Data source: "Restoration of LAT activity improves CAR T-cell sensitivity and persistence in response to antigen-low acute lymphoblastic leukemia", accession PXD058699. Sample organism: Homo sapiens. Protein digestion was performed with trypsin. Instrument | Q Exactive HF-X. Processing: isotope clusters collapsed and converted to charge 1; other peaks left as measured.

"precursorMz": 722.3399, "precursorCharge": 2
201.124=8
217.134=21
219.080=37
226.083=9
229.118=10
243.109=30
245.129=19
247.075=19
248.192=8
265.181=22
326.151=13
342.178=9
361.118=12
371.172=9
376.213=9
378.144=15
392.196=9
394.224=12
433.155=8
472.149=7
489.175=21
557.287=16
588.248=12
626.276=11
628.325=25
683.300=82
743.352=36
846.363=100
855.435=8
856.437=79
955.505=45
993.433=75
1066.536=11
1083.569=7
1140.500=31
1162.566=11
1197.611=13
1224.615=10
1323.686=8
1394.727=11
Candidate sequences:
1. DMNQVLDAYENK(+4.03), near certain
Chemical formula: C60H90[2H]4N16O23S | Calculated mass: 1442.6650 Da | Error: +0.2 ppm | Explained intensity: 49% | Backbone bonds with an ion: 9 of 11 | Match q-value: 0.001 | Protein: Tryptophan--tRNA ligase, cytoplasmic (WARS1, P23381) | Taxon: Homo sapiens | Order not shown by the fragments: D1-M2, N11-K12
Interpreted peaks:
201.124=8 internal LD-CO
217.134=21 ?
219.080=37 a_2
226.083=9 ?
229.118=10 internal LD
243.109=30 internal NQ
245.129=19 ?
247.075=19 b_2
248.192=8 ?
265.181=22 y_2
326.151=13 ?
342.178=9 internal NQV
361.118=12 b_3
371.172=9 ?
376.213=9 y_3-H2O
378.144=15 ?
392.196=9 ?
394.224=12 y_3
433.155=8 ?
472.149=7 b_4-NH3
489.175=21 b_4
557.287=16 y_4
588.248=12 b_5
626.276=11 ?
628.325=25 y_5
683.300=82 ?
743.352=36 y_6
846.363=100 ?
855.435=8 ?
856.437=79 y_7
955.505=45 y_8
993.433=75 ?
1066.536=11 y_9-NH3
1083.569=7 y_9
1140.500=31 ?
1162.566=11 ?
1197.611=13 y_10
1224.615=10 ?
1323.686=8 ?
1394.727=11 ?